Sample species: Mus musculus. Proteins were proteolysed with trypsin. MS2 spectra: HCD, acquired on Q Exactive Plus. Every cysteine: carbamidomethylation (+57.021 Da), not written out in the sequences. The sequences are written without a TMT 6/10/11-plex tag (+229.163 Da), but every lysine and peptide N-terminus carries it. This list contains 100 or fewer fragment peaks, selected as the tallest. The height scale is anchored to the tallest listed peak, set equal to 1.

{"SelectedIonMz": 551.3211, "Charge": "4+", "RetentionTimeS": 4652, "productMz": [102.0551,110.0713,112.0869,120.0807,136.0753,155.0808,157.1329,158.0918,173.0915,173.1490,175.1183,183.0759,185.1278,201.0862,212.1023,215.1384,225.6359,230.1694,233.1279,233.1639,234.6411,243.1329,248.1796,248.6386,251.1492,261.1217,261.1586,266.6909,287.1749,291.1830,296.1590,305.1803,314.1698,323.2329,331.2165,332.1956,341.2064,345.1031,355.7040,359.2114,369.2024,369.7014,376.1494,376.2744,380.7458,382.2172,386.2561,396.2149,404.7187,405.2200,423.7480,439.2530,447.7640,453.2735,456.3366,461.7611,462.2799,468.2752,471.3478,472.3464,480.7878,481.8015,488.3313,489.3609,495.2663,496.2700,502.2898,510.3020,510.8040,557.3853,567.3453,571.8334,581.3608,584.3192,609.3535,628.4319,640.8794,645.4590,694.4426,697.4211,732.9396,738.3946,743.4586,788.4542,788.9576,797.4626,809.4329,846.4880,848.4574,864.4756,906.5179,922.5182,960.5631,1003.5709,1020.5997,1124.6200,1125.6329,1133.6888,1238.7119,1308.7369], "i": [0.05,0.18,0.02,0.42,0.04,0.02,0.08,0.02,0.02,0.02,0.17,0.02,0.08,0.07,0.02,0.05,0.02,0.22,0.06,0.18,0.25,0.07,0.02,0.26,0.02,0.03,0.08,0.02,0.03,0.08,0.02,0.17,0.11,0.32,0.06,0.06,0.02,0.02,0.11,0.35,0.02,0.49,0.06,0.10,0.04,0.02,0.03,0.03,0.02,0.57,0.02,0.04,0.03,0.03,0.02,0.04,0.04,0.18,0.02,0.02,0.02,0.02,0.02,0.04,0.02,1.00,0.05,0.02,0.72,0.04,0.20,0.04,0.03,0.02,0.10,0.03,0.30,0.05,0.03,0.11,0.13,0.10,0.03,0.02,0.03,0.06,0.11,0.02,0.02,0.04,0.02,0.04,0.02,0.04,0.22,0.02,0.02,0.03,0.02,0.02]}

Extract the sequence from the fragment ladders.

For precursor m/z 551.3211 and charge 4+: neutral mass 2201.255 Da.

The y series is read from the C-terminus and starts from water plus a proton (19.018):
y1 175.1183: +156.1005 = R
y3 645.4590: +470.3407 = a gap that fits K(+229.16) + L/I (order open)
y ion 1020.5997: +375.1407 = a gap, not read here
y ion 1133.6888: +113.0891 = L/I
Interval from the last y ion to the full peptide (MH+): 1068.57 = a gap, not read here

With a proton (1.007) as the starting point, the b ladder from the N-terminus reads:
b1 359.2114: +358.2041 = E with the terminal +229.16
b2 496.2700: +137.0586 = H
b3 609.3535: +113.0835 = L/I
b4 738.3946: +129.0411 = E
b5 809.4329: +71.0383 = A
b6 922.5182: +113.0853 = L/I

The complement of y 1133.6888 lies 147.06 from b 922.5182: F

Reading, N- to C-terminus: EHLEALFL{375.1407}{470.3407}R (unresolved stretches are given as masses). L = Leu or Ile.

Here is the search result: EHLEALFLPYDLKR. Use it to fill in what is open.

- PYD: calculated 375.143, observed 375.1407
- LK(tmt): calculated 470.342, observed 470.3407
Peptide mass: 2201.261 Da (calculated).

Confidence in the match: 99%
Annotation:
102.0551: Imm-E
110.0713: Imm-H
112.0869: Imm-R-NH3
120.0807: Imm-F
136.0753: Imm-Y
157.1329: AL-CO internal
158.0918: y1-NH3
173.0915: EA-CO internal
175.1183: y1
183.0759: EA-H2O internal
185.1278: AL internal
201.0862: EA internal
215.1384: LE-CO internal
230.1694: intact tag
233.1279: PY-CO internal
233.1639: LF-CO internal
243.1329: LE internal
248.6386: b2(2+)
251.1492: HL internal
261.1217: PY internal
261.1586: LF internal
266.6909: y2(2+)
296.1590: LEA-H2O internal
305.1803: b3(2+)
314.1698: LEA internal
323.2329: y3(2+)
331.2165: a1
332.1956: ALF internal
359.2114: b1
369.7014: b4(2+)
376.1494: PYD internal
380.7458: y4(2+)
396.2149: b5-H2O(2+)
405.2200: b5(2+)
453.2735: y5-H2O(2+)
461.7611: b6(2+)
462.2799: y5(2+)
468.2752: a2
471.3478: LK internal
496.2700: b2
502.2898: y6-NH3(2+)
510.8040: y6(2+)
567.3453: y7(2+)
581.3608: a3
609.3535: b3
628.4319: y3-NH3
640.8794: y8(2+)
645.4590: y3
697.4211: y9(2+)
732.9396: y10(2+)
738.3946: b4
743.4586: y4-NH3
788.4542: y11-H2O(2+)
788.9576: y11-H2O(2+) isotope
797.4626: y11(2+)
809.4329: b5
846.4880: PYDLK internal
906.5179: y5-NH3
922.5182: b6
1003.5709: y6-NH3
1020.5997: y6
1133.6888: y7